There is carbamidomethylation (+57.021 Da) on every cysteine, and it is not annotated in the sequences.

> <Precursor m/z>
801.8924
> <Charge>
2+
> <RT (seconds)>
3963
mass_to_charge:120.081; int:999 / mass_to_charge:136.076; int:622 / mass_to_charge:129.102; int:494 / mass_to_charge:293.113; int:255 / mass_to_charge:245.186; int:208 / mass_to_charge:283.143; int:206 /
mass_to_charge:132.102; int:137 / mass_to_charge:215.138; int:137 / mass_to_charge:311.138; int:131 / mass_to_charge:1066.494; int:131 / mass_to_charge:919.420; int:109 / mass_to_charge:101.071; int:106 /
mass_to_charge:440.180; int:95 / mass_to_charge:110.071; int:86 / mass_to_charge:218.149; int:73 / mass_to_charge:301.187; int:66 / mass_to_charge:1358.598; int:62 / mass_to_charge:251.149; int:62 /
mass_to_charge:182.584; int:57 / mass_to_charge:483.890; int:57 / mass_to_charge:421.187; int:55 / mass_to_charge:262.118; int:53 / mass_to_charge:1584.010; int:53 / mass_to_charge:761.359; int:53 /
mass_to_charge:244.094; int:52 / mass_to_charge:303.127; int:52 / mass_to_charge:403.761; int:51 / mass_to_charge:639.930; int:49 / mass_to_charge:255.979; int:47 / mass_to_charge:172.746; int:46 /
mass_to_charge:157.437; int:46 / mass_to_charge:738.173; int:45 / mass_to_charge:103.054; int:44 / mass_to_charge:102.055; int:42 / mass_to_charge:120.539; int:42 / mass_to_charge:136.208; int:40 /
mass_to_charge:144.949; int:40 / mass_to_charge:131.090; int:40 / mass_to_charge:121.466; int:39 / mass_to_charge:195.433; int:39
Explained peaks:
132.102 y(1) +L
245.186 y(2) +I
262.118 b(2) +FN
761.359 b(6)
919.420 b(8) +SA
1066.494 b(9) +F
1358.598 b(11) +YE
244.094 int DQ
283.143 int FY-CO
293.113 int YE
311.138 int FY
440.180 int FYE
101.071 imm Q
102.055 imm E
120.081 imm F
136.076 imm Y
Proposed peptide: FNKDQQSAFYEIL, near certain
Theoretical neutral mass: 1601.7726 Da
Intensity explained: 65%
Protein: Immunoglobulin G-binding protein A (spa, P38507)
Protein's organism: Staphylococcus aureus
Precursor neutral mass: 1601.770 Da
Specificity: one end was not made by the enzyme
Residues the ladder does not order: F1-N2, K3-Q6, S7-A8, Y10-E11

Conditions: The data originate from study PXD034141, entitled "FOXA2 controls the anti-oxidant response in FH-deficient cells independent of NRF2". Source species: Mus musculus. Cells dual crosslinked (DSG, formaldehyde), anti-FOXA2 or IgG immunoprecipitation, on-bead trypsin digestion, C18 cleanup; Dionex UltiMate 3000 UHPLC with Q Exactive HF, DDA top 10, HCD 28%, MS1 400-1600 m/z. Sample conditions: strain: Fh1-/- clone 1 cell line; material: cells; genotype: Fh1 knockout; time: 48 hours culture; extract: RIME immunoprecipitation, on-bead tryptic digest. Peptides were produced with trypsin as the protease. The peptide ions were fragmented by HCD; the mass spectrometer was Q Exactive HF.